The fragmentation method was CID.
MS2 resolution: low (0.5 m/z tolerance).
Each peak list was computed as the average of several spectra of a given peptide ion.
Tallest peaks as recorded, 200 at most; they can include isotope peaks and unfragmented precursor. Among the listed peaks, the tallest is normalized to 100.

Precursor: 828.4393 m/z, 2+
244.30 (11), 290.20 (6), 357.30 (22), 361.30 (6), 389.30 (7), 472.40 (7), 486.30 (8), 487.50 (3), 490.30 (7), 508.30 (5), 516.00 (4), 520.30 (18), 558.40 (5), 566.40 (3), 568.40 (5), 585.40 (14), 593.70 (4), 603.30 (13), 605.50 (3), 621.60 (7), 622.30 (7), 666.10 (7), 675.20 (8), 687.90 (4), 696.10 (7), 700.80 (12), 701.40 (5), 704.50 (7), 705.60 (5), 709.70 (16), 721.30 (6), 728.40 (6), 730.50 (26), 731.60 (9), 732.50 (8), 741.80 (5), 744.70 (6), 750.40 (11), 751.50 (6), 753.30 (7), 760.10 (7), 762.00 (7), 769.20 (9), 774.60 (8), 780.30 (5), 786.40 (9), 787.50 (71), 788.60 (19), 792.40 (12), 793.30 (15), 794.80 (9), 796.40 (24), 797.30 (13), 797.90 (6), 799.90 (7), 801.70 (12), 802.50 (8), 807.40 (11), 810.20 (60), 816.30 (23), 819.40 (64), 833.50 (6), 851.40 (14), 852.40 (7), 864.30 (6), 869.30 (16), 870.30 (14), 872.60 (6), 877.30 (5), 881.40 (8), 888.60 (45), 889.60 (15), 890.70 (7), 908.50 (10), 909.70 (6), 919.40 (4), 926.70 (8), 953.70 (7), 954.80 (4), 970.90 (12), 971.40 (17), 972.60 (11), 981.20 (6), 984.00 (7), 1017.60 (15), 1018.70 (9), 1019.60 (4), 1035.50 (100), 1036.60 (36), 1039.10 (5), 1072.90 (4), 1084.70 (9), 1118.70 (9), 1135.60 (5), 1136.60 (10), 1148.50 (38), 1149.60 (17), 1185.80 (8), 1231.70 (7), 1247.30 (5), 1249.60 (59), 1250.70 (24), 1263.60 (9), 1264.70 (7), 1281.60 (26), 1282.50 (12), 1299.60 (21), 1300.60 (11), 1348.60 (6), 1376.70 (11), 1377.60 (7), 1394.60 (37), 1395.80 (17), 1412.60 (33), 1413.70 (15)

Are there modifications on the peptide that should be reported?
Yes, the peptide carries oxidation on M7.

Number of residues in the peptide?
Number of residues: 15.

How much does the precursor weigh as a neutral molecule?
That works out to 1654.864 Da: (m/z − 1.00728) × 2.

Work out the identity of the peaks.
y2 at 244.30, y3 at 357.30, y4 at 520.30, y6 at 730.50, y7 at 787.50, y8 at 888.60, y9 at 1035.50, y10 at 1148.50, y11 at 1249.60, y12 at 1348.60, y12²⁺ at 675.20, b5 at 508.30, b8 at 869.30, b11 at 1136.60, b12 at 1299.60, b13 at 1412.60, y9-H2O at 1017.60, y11-H2O at 1231.70, b3-H2O at 290.20, b4-H2O at 389.30, b5-H2O at 490.30, b6-H2O at 603.30, b7-H2O at 750.40, b8-H2O at 851.40, b9-H2O at 908.50, b12-H2O at 1281.60, b13-H2O at 1394.60, precursor-H2O²⁺ at 819.40, y6 iso1 at 731.60, b7-H2O iso1 at 751.50, y7 iso1 at 788.60, b8-H2O iso1 at 852.40, y8 iso1 at 889.60, y9-H2O iso1 at 1018.70, y9 iso1 at 1036.60, y10 iso1 at 1149.60, y11 iso1 at 1250.70, b12-H2O iso1 at 1282.50, b12 iso1 at 1300.60, b13 iso1 at 1413.70

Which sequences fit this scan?
YGSVTIM[+15.9949]TGPLYLPK
Assignment confidence: 99%

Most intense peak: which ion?
That's y9 at m/z 1035.50, in other words the last 9 residues (MTGPLYLPK), charge 1+.

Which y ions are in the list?
y2, y3, y4, y6, y7, y8, y9, y10, y11 and y12.